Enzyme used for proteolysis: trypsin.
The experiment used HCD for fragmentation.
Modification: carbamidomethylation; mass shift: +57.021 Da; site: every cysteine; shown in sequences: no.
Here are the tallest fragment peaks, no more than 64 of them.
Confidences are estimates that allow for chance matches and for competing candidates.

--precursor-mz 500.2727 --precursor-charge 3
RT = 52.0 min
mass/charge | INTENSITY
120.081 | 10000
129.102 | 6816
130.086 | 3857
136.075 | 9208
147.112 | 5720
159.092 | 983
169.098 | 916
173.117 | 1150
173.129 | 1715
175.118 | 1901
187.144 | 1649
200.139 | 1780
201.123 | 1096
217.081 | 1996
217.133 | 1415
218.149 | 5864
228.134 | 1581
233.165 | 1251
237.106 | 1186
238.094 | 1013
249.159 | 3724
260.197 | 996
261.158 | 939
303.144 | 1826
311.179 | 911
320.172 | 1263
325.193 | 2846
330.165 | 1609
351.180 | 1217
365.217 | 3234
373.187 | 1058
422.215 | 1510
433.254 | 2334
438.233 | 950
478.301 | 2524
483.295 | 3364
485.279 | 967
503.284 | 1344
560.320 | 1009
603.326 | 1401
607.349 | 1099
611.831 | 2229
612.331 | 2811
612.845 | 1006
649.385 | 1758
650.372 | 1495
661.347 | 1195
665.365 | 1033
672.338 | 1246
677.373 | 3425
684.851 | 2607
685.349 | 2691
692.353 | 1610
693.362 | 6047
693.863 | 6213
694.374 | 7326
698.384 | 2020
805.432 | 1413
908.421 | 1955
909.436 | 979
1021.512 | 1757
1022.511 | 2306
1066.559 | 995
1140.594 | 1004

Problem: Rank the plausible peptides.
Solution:
  LYRPFQSELFAK [99%]

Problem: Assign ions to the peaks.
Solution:
* 120.08 = immonium F
* 136.08 = immonium Y
* 694.37 = y6
* 129.10 = y1-H2O
* 693.86 = y11++ isotope
* 693.36 = y11++
* 218.15 = y2
* 147.11 = y1
* 130.09 = y1-NH3
* 249.16 = a2
* 677.37 = b5
* 365.22 = y3
* 612.33 = y10++ isotope
* 685.35 = y11-NH3++ isotope
* 684.85 = y11-NH3++
* 478.30 = y4
* 433.25 = b3
* 611.83 = y10++
* 217.08 = internal-SE
* 200.14 = y2-H2O
* 649.39 = a5
* 1021.51 = b8
* 330.17 = internal-SEL
* 217.13 = b3++
* 805.43 = b6
* 603.33 = y10-NH3++
* 320.17 = internal-YR
* 233.17 = internal-LF-CO
* 607.35 = y5
* 201.12 = y2-NH3
* 373.19 = internal-PFQ
* 1066.56 = y9
* 261.16 = internal-LF

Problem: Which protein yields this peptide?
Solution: Mitogen-activated protein kinase 12 (MAPK12, P53778), residues 58 to 69.

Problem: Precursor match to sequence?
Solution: The m/z should be 500.2733 in theory, so the error is -1.2 ppm.